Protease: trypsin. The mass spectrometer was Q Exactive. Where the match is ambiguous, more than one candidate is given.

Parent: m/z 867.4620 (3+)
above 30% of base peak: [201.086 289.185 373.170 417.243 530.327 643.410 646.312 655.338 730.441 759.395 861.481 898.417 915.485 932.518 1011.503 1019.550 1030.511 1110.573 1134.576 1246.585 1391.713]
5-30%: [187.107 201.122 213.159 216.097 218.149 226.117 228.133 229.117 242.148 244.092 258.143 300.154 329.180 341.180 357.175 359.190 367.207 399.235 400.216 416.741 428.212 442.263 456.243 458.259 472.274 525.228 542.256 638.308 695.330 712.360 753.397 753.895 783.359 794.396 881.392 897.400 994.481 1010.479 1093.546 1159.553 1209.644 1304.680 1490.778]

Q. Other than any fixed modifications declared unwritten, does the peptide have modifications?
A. No, none to report.

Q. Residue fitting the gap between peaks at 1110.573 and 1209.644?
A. The spacing of 99.071 matches valine (V), whose residue mass is 99.068.

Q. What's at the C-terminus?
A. K, lysine.

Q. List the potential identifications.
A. AEVQNLGGELVVSGLDSAMSLIQAAK
Chance of being right: 0.99

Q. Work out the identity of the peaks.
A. 187.107 (int(VS)), 201.086 (b2), 201.122 (y2-NH3), 213.159 (int(LV)), 218.149 (y2), 228.133 (int(VQ)), 229.117 (int(EV)), 242.148 (int(IQ)), 244.092 (int(GGE)), 258.143 (int(SGL)), 289.185 (y3), 300.154 (b3), 357.175 (int(EVQ)), 373.170 (int(SGLD)), 399.235 (y4-H2O), 400.216 (y4-NH3), 417.243 (y4), 428.212 (b4), 442.263 (int(SLIQ)), 525.228 (b5-NH3), 530.327 (y5), 542.256 (b5), 638.308 (b6-NH3), 643.410 (y6), 655.338 (b6), 695.330 (b7-NH3), 712.360 (b7), 730.441 (y7), 861.481 (y8), 881.392 (b9-NH3), 898.417 (b9), 915.485 (y9-NH3), 932.518 (y9), 994.481 (b10-NH3), 1011.503 (b10), 1019.550 (y10), 1093.546 (b11-NH3), 1110.573 (b11), 1134.576 (y11), 1209.644 (b12), 1304.680 (y13), 1391.713 (y14), 1490.778 (y15)

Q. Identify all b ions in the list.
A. b2, b3, b4, b5, b6, b7, b9, b10, b11 and b12.

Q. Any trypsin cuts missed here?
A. Zero missed sites.